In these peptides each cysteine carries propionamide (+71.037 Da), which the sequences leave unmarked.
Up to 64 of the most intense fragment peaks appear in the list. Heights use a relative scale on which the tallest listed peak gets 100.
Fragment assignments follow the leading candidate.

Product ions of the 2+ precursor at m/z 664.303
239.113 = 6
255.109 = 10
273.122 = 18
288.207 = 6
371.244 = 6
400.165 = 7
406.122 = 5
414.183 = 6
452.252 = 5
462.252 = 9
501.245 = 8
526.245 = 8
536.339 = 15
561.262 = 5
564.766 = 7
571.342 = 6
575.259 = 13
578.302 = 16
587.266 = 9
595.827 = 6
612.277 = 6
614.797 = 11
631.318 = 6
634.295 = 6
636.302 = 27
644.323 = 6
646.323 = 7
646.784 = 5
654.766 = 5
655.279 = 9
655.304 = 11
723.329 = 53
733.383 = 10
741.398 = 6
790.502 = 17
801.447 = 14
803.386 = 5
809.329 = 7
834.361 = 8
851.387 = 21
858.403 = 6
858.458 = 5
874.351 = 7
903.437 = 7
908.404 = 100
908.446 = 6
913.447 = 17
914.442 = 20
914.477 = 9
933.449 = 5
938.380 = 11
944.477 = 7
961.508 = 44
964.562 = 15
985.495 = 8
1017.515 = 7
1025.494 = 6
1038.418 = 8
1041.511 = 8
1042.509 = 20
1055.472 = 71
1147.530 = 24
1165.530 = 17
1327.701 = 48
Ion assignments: 288.207 is y2 +LR, 462.252 is y3 +C, 636.302 is y4 +C, 723.329 is y5 +S, 851.387 is y6 +Q, 908.404 is y7 +G, 1055.472 is y8 +F, 273.122 is b3 +GSQ, 834.361 is y6-NH3, 1165.530 is y9-H2O, 255.109 is b3-H2O, 587.266 is b6-H2O, 655.304 is parent-H2O(2+)
Proposed peptide: GSQFGQSCCLR - 0.99
Theoretical neutral mass: 1326.5809 Da; Bond coverage: 7 of 10; Source protein: Bifunctional glutamate/proline--tRNA ligase (EPRS1, P07814); Position in protein: 329-339; Organism: Homo sapiens; Neutral mass: 1326.591 Da; Order taken from the database: G1-Q3, L10-R11

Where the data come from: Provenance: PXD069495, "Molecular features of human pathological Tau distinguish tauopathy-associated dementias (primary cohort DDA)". Species of origin: Homo sapiens. Digest: trypsin. The instrument in this experiment was timsTOF Pro.